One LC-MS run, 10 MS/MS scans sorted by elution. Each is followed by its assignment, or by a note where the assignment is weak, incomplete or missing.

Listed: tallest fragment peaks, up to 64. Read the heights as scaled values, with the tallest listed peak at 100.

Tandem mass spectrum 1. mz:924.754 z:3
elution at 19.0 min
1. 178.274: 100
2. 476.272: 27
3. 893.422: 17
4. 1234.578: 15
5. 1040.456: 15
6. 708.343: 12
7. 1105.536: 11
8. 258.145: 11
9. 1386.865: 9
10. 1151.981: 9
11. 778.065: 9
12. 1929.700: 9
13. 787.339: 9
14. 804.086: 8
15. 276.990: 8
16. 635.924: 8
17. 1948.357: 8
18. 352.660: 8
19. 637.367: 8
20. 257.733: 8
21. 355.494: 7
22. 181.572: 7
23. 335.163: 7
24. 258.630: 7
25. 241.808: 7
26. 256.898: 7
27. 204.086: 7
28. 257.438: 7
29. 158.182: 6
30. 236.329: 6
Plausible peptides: {"NIHTGNANAM(ox)QNQQEENGSEISIEK": "90%"}
Fragment matches:
476.272 y4+
1105.536 y10+
1234.578 y11+
708.343 b7+
893.422 b9+
1040.456 b10+
258.145 y2-H2O+

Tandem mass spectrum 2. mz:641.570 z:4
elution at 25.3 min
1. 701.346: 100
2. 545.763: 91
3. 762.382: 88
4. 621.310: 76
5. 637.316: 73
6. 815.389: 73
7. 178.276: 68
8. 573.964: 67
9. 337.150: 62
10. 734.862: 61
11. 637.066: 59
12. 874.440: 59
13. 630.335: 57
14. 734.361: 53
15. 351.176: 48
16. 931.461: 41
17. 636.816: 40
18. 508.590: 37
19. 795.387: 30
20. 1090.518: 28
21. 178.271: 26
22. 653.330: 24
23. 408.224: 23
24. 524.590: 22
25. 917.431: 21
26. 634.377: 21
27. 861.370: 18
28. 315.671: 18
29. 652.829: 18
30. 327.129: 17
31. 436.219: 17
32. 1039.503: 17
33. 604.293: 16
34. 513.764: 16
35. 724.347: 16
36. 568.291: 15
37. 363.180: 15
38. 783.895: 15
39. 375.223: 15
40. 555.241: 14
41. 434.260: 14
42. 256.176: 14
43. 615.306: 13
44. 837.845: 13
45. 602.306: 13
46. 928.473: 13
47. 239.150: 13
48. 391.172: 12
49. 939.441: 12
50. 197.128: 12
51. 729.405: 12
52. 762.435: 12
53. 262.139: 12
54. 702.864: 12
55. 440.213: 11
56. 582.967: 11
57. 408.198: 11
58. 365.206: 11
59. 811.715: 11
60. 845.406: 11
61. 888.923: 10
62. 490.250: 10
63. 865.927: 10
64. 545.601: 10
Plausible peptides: {"VRPYNVGSC(cam)KGMRELNPNDIDK picked at isotope +1": "99%"}
Fragment matches:
262.139 y2+
375.223 y3+
490.250 y4+
604.293 y5+
701.346 y6+
351.176 y6++
815.389 y7+
408.198 y7++
928.473 y8+
845.406 y14++
888.923 y15++
917.431 y16++
256.176 b2+
630.335 b5+
315.671 b5++
729.405 b6+
365.206 b6++
545.601 b14+++
874.440 b15++
931.461 b16++
621.310 b16+++
1039.503 y9-H2O+
239.150 b2-NH3+
865.927 b15-NH3++
636.816 precursor-H2O++++
637.066 precursor-NH3++++
327.129 internal PND
440.213 internal PNDI
555.241 internal PNDID
637.316 precursor-NH3++++ isotope

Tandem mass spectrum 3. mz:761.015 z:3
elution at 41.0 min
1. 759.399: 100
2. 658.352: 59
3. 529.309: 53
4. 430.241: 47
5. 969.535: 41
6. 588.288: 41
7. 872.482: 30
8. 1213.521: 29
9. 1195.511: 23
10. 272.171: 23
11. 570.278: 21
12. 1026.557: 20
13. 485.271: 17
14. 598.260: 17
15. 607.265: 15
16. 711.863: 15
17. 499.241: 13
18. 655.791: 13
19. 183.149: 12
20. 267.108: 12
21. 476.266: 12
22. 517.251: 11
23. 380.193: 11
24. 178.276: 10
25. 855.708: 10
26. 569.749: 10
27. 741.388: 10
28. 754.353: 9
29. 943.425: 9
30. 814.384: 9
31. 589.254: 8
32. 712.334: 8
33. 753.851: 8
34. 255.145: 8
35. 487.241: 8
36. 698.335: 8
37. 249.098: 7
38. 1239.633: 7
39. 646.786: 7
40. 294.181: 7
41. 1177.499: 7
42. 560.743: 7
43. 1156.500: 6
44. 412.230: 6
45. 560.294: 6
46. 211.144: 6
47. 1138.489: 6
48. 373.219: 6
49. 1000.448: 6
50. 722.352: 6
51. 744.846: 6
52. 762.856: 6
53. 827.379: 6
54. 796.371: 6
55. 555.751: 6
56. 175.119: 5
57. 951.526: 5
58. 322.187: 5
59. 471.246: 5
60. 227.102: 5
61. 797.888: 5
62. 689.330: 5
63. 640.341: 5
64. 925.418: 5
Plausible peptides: {"EHLHAPEEGS(ph)SGPLTEVGTPR picked at isotope +1": "50%", "EHLHAPEEGSS(ph)GPLTEVGTPR picked at isotope +1": "50%"}
Localization is not certain.
Fragment matches (top candidate):
175.119 y1+
272.171 y2+
373.219 y3+
430.241 y4+
529.309 y5+
658.352 y6+
759.399 y7+
872.482 y8+
969.535 y9+
485.271 y9++
1026.557 y10+
267.108 b2+
380.193 b3+
517.251 b4+
588.288 b5+
814.384 b7+
943.425 b8+
1000.448 b9+
255.145 y2-NH3+
412.230 y4-H2O+
640.341 y6-H2O+
741.388 y7-H2O+
951.526 y9-H2O+
476.266 y9-H2O++
1239.633 y13-H3PO4+
797.888 y16-H3PO4++
249.098 b2-H2O+
499.241 b4-H2O+
570.278 b5-H2O+
796.371 b7-H2O+
925.418 b8-H2O+
1156.500 b11-H3PO4+
1213.521 b12-H3PO4+
607.265 b12-H3PO4++
655.791 b13-H3PO4++
712.334 b14-H3PO4++
762.856 b15-H3PO4++
827.379 b16-H3PO4++
560.294 a5+
183.149 internal PL-CO
211.144 internal PL
227.102 internal PE
322.187 internal LHA

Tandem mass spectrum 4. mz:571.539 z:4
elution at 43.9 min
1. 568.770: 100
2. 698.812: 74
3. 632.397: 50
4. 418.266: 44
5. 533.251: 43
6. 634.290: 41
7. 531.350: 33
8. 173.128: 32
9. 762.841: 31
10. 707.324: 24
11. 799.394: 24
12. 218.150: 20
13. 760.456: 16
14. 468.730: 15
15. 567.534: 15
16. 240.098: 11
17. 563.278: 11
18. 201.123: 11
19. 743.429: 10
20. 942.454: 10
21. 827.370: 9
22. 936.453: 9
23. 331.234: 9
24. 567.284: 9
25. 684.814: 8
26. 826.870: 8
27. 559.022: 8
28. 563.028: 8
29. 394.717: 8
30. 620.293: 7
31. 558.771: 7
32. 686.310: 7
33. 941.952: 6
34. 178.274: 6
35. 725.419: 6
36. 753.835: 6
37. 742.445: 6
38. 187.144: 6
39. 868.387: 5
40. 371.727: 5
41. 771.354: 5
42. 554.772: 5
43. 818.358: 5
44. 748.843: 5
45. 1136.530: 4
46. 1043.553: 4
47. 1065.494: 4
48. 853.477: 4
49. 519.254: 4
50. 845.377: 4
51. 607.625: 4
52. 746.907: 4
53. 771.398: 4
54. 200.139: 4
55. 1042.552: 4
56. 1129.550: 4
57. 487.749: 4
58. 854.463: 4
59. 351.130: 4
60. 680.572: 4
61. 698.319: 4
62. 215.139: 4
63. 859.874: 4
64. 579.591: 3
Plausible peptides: no peptide assigned

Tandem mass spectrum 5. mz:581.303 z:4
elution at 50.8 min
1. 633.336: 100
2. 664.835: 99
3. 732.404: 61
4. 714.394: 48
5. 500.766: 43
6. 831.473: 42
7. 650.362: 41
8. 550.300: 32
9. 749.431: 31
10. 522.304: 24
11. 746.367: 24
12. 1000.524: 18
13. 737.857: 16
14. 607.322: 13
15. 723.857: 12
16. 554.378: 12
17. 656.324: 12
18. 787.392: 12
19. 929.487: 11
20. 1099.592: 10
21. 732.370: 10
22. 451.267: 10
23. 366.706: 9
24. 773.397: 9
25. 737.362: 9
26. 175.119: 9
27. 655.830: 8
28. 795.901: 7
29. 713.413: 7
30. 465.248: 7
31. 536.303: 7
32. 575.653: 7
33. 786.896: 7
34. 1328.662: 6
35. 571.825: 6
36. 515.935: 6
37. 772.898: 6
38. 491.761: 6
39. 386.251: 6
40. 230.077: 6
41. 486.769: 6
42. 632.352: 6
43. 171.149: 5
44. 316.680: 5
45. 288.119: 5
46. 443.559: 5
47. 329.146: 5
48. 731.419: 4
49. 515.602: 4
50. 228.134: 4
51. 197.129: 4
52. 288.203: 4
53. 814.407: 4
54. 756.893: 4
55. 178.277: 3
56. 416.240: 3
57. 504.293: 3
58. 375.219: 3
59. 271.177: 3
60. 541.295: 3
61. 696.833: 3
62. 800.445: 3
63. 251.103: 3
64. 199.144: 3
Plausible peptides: no confident match

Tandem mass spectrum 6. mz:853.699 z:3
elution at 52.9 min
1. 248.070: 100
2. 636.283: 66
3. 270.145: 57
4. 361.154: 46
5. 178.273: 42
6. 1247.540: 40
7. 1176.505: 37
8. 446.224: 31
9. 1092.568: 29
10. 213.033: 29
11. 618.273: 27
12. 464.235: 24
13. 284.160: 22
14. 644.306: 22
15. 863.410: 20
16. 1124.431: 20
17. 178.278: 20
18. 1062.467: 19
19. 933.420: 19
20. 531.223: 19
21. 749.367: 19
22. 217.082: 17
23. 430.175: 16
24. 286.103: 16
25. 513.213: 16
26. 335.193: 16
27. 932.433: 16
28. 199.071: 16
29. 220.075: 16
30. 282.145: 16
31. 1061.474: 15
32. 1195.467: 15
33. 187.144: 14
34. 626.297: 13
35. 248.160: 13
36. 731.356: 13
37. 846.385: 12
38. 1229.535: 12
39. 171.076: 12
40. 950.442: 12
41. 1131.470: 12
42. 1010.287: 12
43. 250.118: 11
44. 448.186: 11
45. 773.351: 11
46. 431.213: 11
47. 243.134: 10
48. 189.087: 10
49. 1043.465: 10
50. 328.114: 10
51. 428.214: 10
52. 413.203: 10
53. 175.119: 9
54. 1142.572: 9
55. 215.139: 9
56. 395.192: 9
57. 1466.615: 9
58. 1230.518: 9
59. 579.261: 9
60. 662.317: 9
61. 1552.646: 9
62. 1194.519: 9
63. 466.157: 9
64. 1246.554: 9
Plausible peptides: no confident match

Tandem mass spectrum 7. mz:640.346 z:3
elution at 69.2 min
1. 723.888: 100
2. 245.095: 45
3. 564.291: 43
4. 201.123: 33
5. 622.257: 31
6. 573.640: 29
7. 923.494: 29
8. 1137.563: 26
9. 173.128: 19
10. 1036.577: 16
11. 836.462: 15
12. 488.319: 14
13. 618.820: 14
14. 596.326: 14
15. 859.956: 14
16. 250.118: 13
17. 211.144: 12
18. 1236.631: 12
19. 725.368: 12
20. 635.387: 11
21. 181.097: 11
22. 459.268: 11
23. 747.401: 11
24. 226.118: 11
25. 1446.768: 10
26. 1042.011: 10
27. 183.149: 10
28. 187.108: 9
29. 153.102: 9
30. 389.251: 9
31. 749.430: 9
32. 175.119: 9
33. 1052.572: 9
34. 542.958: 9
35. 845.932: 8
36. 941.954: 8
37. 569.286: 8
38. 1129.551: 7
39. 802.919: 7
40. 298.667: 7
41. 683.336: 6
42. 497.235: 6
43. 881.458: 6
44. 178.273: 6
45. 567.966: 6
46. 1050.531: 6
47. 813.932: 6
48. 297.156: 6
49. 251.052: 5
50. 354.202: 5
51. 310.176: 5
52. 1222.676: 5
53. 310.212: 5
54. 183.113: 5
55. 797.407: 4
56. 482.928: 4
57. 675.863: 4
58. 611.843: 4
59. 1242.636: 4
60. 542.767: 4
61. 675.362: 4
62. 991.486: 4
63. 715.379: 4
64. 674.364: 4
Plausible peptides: {"LSPQAAEK(cm)LSSNFVTIR": "75%"}
Fragment matches:
175.119 y1+
389.251 y3+
488.319 y4+
635.387 y5+
749.430 y6+
836.462 y7+
923.494 y8+
1036.577 y9+
1222.676 y10+
611.843 y10++
747.401 y13++
859.956 y15++
573.640 y15+++
201.123 b2+
802.919 y14-NH3++
183.113 b2-H2O+
173.128 a2+
297.156 internal PQA
497.235 internal PQAAE
683.336 internal PQAAEK(cm)

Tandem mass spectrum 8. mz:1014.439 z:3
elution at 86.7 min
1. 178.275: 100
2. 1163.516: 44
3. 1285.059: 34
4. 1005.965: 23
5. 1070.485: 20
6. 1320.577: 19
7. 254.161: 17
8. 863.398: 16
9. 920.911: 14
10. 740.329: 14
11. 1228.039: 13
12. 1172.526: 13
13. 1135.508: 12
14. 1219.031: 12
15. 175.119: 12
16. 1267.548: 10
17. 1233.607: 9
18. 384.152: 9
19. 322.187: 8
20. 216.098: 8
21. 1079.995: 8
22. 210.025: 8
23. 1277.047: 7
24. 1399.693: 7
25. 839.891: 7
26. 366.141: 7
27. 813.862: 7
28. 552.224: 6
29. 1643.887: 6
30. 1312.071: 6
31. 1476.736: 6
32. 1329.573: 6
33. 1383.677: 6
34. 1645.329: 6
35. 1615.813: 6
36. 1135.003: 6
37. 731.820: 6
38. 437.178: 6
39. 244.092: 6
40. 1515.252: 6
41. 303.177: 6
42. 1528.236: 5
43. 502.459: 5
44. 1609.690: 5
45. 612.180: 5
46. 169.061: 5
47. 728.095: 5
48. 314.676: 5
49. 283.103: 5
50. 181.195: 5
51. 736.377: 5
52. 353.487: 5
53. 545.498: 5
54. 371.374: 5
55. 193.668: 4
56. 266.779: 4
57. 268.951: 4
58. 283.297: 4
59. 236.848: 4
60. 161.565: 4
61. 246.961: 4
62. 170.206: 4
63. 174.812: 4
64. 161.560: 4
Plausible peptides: no confident match

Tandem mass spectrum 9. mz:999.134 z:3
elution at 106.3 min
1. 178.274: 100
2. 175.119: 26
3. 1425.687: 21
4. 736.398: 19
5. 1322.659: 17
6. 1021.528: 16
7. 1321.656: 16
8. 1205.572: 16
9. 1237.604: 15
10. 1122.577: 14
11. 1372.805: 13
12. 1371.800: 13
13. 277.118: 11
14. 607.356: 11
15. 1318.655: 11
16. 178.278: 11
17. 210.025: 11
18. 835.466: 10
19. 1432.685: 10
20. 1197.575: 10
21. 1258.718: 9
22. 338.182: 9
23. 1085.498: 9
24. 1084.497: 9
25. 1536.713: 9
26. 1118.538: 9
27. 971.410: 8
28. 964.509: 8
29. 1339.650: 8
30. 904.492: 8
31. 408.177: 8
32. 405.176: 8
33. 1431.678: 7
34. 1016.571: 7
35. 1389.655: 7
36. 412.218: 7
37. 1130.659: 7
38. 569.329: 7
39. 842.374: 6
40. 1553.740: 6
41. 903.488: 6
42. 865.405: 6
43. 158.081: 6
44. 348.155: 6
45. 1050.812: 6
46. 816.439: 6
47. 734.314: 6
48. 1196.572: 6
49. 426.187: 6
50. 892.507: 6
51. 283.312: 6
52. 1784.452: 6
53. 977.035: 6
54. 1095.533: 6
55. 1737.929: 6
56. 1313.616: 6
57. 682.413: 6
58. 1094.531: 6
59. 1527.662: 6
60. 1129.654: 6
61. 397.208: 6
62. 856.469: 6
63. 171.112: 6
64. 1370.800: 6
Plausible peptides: {"EAFEQFLEDFSVQSTDTGEVEK(ac)VYR": "90%"}
Fragment matches:
175.119 y1+
338.182 y2+
607.356 y4+
736.398 y5+
835.466 y6+
964.509 y7+
1021.528 y8+
1122.577 y9+
1237.604 y10+
1425.687 y12+
1553.740 y13+
348.155 b3+
865.405 b7+
1536.713 y13-NH3+
734.314 b6-H2O+
405.176 internal FEQ

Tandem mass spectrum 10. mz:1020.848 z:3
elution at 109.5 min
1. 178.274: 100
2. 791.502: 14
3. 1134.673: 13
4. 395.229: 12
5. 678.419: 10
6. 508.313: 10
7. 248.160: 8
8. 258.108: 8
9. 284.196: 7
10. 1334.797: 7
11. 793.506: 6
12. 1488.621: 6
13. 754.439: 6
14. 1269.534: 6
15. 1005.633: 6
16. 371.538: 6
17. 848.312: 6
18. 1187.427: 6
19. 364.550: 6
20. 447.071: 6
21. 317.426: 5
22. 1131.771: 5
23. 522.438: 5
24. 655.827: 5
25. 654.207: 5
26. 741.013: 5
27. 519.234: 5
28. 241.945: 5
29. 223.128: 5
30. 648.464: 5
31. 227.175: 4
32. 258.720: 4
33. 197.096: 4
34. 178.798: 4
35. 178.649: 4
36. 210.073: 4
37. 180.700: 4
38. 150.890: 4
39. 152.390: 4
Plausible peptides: {"ISM(ox)GSGEEVSFESLQETVETLLK(ac)LFTK": "40%"}
Fragment matches:
248.160 y2+
395.229 y3+
508.313 y4+
678.419 y5+
791.502 y6+
1005.633 y8+
1134.673 y9+
1334.797 y11+
1269.534 b12+

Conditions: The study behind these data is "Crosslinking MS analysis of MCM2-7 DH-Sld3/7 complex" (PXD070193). The sample comes from Saccharomyces cerevisiae. Crosslinking mass spectrometry was used to check the 3D organisation of the phosphorylated MCM2-7 double hexamer bound to Sld3-Sld7, especially the flexible Sld3/7 regions, in support of cryo-EM models. A single BS3-crosslinked preparation was digested and fractionated by size exclusion chromatography, and each fraction was analysed by LC-MS/MS, with some fractions injected twice. Sample conditions: run type: fraction series; material: purified MCM2-7 double hexamer-Sld3/Sld7 protein complex; treatment: BS3 crosslinking; dose: 5 mM BS3; extract: tryptic peptides, size exclusion enriched crosslinked peptides; fraction: SEC fraction 9. Cleaved with trypsin. Spectrometer: Orbitrap Fusion Lumos.